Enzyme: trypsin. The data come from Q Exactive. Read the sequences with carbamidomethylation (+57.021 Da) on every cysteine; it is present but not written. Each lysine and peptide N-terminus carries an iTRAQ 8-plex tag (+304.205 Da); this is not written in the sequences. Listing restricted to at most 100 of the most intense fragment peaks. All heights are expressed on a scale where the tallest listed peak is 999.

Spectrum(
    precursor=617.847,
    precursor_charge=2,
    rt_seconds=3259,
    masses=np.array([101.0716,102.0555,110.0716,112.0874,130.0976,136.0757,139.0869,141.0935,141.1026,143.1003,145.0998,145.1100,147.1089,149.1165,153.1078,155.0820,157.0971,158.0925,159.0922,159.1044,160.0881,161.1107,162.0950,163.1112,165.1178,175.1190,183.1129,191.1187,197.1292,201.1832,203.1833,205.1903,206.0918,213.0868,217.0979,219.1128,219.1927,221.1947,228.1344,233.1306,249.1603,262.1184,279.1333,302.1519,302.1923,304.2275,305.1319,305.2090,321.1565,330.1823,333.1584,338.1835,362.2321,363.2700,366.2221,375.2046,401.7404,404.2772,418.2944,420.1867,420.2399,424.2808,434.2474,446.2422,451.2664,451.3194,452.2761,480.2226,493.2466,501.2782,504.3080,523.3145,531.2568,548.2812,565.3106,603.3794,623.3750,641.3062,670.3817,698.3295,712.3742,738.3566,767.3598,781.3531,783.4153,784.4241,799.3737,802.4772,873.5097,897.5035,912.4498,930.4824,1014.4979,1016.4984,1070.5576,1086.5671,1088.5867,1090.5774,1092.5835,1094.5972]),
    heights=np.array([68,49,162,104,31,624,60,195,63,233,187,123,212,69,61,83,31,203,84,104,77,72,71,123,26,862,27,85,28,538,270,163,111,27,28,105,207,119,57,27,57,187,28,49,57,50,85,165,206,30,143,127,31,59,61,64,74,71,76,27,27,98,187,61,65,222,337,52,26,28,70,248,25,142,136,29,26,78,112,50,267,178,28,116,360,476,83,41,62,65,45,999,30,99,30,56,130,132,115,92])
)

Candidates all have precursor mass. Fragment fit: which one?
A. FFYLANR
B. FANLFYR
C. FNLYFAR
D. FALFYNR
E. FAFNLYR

E. Matching the b and y ions to the spectrum gives 3 for A, 7 for B, 3 for C, 5 for D and 11 for E.

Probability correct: 0.99
Matched peaks: y1 = 175.12, y2 = 338.18, y3 = 451.27, y4 = 565.31, y5 = 712.37, y6 = 783.42, b1 = 452.28, b2 = 523.31, b3 = 670.38, b4 = 784.42, b5 = 897.50, y1-NH3 = 158.09, y2-NH3 = 321.16, y3-NH3 = 434.25, y4-NH3 = 548.28, a1 = 424.28, imm(R-NH3) = 112.09, imm(Y) = 136.08, cleaved tag = 305.21